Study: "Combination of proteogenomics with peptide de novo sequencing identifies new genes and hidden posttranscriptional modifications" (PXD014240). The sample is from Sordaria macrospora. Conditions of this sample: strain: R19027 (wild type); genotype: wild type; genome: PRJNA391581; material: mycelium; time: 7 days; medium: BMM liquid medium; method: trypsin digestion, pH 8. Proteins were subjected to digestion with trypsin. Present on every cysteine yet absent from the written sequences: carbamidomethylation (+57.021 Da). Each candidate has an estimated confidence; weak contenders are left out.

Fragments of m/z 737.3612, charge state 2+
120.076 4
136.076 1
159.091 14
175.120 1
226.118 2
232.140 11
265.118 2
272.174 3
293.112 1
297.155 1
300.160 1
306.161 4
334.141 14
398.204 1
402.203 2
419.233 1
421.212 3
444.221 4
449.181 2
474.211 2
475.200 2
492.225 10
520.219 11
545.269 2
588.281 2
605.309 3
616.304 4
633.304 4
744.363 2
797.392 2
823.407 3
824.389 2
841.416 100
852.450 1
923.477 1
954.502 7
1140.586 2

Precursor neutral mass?
Evaluating 2 × (m/z − 1.00728) gives 1472.708 Da.

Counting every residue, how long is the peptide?
13 amino acid residues.

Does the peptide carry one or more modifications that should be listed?
Nope.

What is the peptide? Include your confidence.
1) ADFWIPQATPDGR | 99%

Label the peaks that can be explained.
y1 at 175.120 | y2 at 232.140 | y4 at 444.221 | y5 at 545.269 | y6 at 616.304 | y7 at 744.363 | y8 at 841.416 | y8²⁺ at 421.212 | y9 at 954.502 | y10 at 1140.586 | b3 at 334.141 | b4 at 520.219 | b5 at 633.304 | y8-H2O at 823.407 | y8-NH3 at 824.389 | a4 at 492.225 | a5 at 605.309 | int. PQ at 226.118 | int. PQA at 297.155 | int. PQAT at 398.204 | int. DFW at 449.181 | Imm-W at 159.091

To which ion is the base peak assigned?
The peak at m/z 841.416 comes from y8, that is, the last 8 residues (PQATPDGR), charge 1+.